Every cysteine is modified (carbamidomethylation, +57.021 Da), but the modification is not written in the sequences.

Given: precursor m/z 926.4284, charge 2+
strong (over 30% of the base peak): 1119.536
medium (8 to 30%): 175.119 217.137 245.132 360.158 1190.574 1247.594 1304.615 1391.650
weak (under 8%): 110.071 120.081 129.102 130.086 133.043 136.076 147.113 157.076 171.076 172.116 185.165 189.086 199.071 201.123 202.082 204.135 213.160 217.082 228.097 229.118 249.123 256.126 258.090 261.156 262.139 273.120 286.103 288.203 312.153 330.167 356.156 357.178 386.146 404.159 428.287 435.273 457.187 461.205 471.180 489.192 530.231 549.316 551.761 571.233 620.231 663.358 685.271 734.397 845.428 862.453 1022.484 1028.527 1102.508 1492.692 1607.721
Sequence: MLDTSGGAPCQANNFLR (99%)
Chemical formula: C76H122N24O26S2; Theoretical neutral mass: 1850.8404 Da; Neutral mass: 1850.842 Da
Labelled peaks: {"y_1+": 175.119, "y_2+": 288.203, "y_3+": 435.273, "y_4+": 549.316, "y_5+": 663.358, "y_6+": 734.397, "y_7+": 862.453, "y_8+": 1022.484, "y_9+": 1119.536, "y_10+": 1190.574, "y_11+": 1247.594, "y_12+": 1304.615, "y_13+": 1391.650, "y_14+": 1492.692, "y_15+": 1607.721, "b_2+": 245.132, "b_3+": 360.158, "b_4+": 461.205, "y_7-NH3+": 845.428, "y_9-NH3+": 1102.508, "y_9-NH3++": 551.761, "b_5-H2O+": 530.231, "a_2+": 217.137, "internal TS-H2O": 171.076, "internal TS": 189.086, "internal DT-H2O": 199.071, "internal LD-CO": 201.123, "internal SGG": 202.082, "internal DT": 217.082, "internal LD": 229.118, "internal PC": 258.090, "internal SGGA": 273.120, "internal LDT-H2O": 312.153, "internal LDT": 330.167, "internal PCQ": 386.146, "internal APCQ": 457.187, "internal PCQAN": 571.233, "internal PCQANN": 685.271, "Imm-F": 120.081, "Imm-C(cam)": 133.043}

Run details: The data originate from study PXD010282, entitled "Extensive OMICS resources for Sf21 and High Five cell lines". Species listed for the study: Spodoptera frugiperda and Trichoplusia ni. The sample: strain: Sf21; material: cells; extract: tryptic peptides, high pH reversed-phase prefractionated; method: MaxQuant Andromeda peak list, HCD FTMS. The protease used was trypsin. Fragment m/z values are singly charged equivalents where a charge could be assigned, and as recorded otherwise.